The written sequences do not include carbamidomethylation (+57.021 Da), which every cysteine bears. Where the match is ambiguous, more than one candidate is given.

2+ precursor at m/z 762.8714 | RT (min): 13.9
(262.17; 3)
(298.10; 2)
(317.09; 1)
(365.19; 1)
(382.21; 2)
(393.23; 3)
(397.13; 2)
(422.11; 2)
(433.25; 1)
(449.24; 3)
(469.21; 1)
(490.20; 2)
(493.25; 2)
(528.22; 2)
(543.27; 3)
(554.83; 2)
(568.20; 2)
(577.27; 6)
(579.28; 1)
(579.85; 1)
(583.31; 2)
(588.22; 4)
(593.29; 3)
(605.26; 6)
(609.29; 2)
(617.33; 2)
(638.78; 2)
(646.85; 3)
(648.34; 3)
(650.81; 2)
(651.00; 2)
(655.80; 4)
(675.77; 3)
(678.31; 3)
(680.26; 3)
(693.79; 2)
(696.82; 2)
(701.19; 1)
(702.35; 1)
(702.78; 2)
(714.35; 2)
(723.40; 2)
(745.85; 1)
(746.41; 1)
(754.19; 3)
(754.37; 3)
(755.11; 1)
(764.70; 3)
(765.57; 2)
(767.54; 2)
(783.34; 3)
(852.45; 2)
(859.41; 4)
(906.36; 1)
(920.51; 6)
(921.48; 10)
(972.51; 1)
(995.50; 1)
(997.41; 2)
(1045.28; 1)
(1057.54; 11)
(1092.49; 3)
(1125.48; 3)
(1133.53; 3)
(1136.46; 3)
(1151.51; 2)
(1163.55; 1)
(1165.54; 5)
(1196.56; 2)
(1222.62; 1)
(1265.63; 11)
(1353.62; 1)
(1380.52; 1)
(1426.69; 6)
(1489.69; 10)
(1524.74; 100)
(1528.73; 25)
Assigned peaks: 393.23 is y3, 605.26 is b5, 609.29 is y5, 754.37 is prec-17^2+, 1057.54 is y9, 1265.63 is y11
Ranked matches: {"VCHAHPTLSEAFR": "90%"}
Modifications: only the fixed ones; Formula: C66H101N21O19S; Calculated mass: 1523.7303 Da; Precursor error: -1.4 ppm; Intensity explained: 11%; Cleavages seen: 5 of 12; Protein's organism: Homo sapiens

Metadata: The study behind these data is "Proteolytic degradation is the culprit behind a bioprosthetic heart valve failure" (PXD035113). Sample from Homo sapiens. The study asks which factors drive structural valve deterioration of bioprosthetic heart valves fixed with ethylene glycol diglycidyl ether (EGDE) instead of glutaraldehyde. Proteomes of EGDE-treated bioprosthetic valves explanted because of structural valve deterioration were compared with native aortic valves excised for calcific aortic valve disease. Leaflet tissue homogenised in T-PER with protease inhibitors, acetone precipitation, urea, DTT/iodoacetamide, trypsin digestion, C18 ZipTip desalting; nanoUHPLC C18 (Bruker Fifteen column), timsTOF Pro DDA-PASEF, positive mode. Proteolysis was carried out with trypsin.